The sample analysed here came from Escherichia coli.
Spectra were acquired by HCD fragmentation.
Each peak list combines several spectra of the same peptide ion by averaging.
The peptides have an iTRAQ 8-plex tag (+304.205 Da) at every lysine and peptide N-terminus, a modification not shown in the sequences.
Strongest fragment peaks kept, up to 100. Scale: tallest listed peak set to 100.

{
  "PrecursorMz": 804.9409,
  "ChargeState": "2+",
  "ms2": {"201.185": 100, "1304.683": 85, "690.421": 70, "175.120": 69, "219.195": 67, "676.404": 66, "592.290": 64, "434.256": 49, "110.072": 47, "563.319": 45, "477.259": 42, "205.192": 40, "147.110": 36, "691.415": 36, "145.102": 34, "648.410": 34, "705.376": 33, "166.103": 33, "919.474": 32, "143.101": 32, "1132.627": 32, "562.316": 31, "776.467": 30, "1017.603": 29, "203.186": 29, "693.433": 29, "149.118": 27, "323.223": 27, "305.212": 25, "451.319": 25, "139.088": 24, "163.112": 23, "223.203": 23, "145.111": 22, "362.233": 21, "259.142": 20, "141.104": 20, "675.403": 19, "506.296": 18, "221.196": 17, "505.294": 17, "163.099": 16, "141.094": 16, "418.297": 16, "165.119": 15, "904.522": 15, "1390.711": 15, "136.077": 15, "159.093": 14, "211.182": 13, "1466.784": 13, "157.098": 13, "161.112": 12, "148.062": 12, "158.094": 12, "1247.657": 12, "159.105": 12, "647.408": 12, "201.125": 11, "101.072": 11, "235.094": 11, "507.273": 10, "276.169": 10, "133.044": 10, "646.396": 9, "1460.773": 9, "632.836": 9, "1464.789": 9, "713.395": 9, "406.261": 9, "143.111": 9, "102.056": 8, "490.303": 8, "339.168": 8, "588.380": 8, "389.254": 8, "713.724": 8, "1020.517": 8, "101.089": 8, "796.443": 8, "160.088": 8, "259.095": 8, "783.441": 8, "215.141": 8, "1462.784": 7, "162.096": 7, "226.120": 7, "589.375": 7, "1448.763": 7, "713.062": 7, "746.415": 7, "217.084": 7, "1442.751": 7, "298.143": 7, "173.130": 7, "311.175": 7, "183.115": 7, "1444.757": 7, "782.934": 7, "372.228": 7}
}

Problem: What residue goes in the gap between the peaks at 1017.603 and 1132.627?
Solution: The gap is 115.024, which matches aspartate (D), residue mass 115.027.

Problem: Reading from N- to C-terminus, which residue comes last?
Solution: That is arginine (R).

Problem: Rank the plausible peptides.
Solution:
1. GDDIVDTVTLTR, 0.99

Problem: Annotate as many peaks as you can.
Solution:
y1-NH3 158.094
y1 175.120
y2-NH3 259.142
y2 276.169
whole tag 305.212
b1 362.233
y3-NH3 372.228
y3 389.254
b2 477.259
y4 490.303
y5 589.375
b3 592.290
y6 690.421
y6 iso1 691.415
b4 705.376
prec-NH3++ 796.443
y8 904.522
b6 919.474
y9 1017.603
b7 1020.517
y10 1132.627
y11 1247.657

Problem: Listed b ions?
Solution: b1, b2, b3, b4, b6 and b7.

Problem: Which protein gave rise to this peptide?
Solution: Elongation factor P-like protein (yeiP, P0A6N8), residues 58 to 69.

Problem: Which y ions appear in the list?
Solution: y1, y2, y3, y4, y5, y6, y8, y9, y10 and y11.